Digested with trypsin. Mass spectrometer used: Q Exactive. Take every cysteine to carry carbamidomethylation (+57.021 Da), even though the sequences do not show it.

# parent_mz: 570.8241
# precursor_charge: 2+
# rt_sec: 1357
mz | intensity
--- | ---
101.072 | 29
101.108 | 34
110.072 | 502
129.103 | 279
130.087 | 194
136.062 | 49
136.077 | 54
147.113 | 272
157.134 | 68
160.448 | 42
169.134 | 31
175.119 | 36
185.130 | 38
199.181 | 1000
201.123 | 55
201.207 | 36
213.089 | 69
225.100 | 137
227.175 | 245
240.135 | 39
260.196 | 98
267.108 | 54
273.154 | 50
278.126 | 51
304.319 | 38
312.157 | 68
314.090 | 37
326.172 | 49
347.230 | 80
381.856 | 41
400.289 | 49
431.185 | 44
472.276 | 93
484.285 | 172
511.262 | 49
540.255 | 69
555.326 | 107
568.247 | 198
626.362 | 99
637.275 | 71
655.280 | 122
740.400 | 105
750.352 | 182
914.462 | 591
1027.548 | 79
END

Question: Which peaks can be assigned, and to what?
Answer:
mz,ion
101.108,immonium K
110.072,immonium H
129.103,y1-H2O
130.087,y1-NH3
147.113,y1
199.181,a2
201.123,int LS
225.100,int HS
227.175,b2
260.196,y2
347.230,y3
484.285,y4
555.326,y5
626.362,y6
740.400,y7
914.462,y9
1027.548,y10

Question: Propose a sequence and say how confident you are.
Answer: ILSSNAAHSIK (confidence 99%)

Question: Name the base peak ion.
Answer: m/z 199.181, ion a2, the first 2 residues (IL), charge 1+, minus CO.